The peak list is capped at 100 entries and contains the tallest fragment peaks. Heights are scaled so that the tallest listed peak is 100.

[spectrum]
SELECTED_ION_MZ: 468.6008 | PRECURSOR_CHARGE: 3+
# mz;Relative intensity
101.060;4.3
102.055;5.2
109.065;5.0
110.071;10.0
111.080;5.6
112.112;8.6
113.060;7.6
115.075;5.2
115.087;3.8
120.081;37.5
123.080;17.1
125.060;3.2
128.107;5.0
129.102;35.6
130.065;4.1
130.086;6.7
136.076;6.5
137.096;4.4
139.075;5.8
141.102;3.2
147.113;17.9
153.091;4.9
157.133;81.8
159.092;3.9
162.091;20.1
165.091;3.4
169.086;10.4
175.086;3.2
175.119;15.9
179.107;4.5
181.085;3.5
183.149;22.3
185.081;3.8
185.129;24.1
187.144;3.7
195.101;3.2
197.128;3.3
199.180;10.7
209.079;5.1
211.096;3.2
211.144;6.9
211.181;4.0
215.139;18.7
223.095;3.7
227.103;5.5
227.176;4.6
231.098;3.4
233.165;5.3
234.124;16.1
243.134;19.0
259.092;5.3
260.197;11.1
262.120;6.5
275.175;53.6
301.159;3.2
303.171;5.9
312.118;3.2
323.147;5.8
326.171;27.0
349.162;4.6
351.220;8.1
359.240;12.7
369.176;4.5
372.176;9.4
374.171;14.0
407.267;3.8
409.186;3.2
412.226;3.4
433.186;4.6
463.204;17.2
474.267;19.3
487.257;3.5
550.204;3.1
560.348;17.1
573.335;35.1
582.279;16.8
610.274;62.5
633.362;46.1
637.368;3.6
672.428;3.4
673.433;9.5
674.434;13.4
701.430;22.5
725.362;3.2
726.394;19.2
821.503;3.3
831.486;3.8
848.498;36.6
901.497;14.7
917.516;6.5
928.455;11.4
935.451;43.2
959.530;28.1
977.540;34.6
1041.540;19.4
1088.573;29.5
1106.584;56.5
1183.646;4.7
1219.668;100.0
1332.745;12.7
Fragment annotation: y1 +R 175.119, y3 +LA 359.240, y4 +D 474.267, y5 +V 573.335, y6 +K 701.430, y6++ 351.220, y7 +F 848.498, y8 +E 977.540, y9 +E 1106.584, y10 +L 1219.668, y11 +L 1332.745, b2 +AL 185.129, y8-H2O 959.530, y9-H2O 1088.573, a2 157.133, internal LEE 372.176, imm(E) 102.055, imm(F) 120.081
Shortlist:
1. ALLEEFKVDLAR (99%)
Modifications: none
Chemical formula: C64H106N16O19
Monoisotopic mass: 1402.7820 Da
Share of listed intensity explained: 40%
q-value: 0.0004
Neutral mass: 1402.781 Da

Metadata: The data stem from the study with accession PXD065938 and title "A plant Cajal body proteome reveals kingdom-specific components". The sample derives from Nicotiana benthamiana. Conditions of this sample: material: leaf nuclear fractions and isolated Cajal bodies; extract: fluorescence-activated sorted nuclei and particles, crosslink reversed; method: label-free, Orbitrap Exploris 480, top20 HCD; pooled peak list. Digestion: trypsin. Fragment m/z values are singly charged equivalents where a charge could be assigned, and as recorded otherwise.